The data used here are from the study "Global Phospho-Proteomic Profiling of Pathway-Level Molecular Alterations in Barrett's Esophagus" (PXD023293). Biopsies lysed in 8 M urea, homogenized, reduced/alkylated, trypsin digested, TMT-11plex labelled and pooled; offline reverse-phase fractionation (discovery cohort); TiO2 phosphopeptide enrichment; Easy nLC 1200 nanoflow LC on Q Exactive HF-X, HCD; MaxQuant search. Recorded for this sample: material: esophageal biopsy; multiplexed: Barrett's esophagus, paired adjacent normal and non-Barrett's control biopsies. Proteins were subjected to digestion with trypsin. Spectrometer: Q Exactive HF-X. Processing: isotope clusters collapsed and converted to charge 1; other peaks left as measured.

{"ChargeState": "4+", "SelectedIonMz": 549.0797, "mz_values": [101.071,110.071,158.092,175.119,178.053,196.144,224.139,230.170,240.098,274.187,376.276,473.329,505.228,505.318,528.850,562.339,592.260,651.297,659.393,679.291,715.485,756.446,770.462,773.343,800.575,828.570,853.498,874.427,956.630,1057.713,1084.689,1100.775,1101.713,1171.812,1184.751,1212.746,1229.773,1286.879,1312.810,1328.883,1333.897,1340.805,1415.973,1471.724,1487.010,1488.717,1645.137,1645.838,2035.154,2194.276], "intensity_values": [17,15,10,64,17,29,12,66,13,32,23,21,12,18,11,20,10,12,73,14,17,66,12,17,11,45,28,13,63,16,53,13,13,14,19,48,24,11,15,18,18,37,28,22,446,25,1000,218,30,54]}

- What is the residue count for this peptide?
  Length: 13 residues.

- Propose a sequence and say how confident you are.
  - [TMT6plex]-QK[TMT6plex]IQQQQPPPGEK[TMT6plex]: firm

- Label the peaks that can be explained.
  659.393: y4, 230.170: whole tag, 756.446: y5, 956.630: b4, 1084.689: b5, 1212.746: b6, 828.570: b3, 1340.805: b7, 853.498: y6, 376.276: y1, 562.339: y3, 1184.751: a6, 505.318: y2, 715.485: b2, 101.071: immonium Q, 1312.810: a7, 800.575: a3

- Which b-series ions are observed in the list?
  b2, b3, b4, b5, b6 and b7.

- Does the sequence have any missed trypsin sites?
  Yes; the enzyme missed 1, after K2.